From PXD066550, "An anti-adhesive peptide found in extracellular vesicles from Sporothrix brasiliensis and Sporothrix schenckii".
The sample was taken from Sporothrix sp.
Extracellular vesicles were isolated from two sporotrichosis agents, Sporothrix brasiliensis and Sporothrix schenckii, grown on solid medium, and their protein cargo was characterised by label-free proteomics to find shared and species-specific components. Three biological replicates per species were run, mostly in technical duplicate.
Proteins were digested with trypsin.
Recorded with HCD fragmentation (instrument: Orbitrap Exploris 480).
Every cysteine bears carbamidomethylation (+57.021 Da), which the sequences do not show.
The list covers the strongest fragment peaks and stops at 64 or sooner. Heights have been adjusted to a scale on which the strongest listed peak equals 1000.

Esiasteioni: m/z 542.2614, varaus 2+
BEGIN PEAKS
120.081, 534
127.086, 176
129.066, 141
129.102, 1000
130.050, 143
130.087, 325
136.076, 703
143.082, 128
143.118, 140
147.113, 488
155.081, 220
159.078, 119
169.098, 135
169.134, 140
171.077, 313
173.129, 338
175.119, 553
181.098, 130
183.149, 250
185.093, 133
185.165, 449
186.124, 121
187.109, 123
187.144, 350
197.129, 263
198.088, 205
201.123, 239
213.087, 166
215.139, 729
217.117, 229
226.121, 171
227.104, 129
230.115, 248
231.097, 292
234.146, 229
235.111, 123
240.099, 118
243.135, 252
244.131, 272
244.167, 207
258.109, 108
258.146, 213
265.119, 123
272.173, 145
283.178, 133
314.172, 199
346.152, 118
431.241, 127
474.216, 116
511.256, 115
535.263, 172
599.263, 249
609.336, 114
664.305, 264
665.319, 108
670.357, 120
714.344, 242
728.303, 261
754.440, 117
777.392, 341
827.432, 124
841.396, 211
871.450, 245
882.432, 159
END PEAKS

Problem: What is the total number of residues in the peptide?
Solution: Peptide length = 8 residues.

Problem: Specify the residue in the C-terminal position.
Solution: Arginine, written R.

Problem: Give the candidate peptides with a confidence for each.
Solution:
- ELLENM[Oxidation]YR [very strong, 98%]

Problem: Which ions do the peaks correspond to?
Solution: immonium Y = 136.076 | y1 = 175.119 | a2 = 215.139 | b2 = 243.135 | y4-CH4SO = 535.263 | y4 = 599.263 | y5-CH4SO = 664.305 | y5 = 728.303 | y6-CH4SO = 777.392 | y6 = 841.396

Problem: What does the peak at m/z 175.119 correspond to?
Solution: At m/z 175.119: y1, corresponding to the last residue (R), charge 1+.

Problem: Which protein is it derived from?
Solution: Vacuolar protein sorting-associated protein 1 (VPS1, A0ABP0CWF2, Sporothrix eucalyptigena), residues 653 to 660 (not unique: other genes encoding it, 1).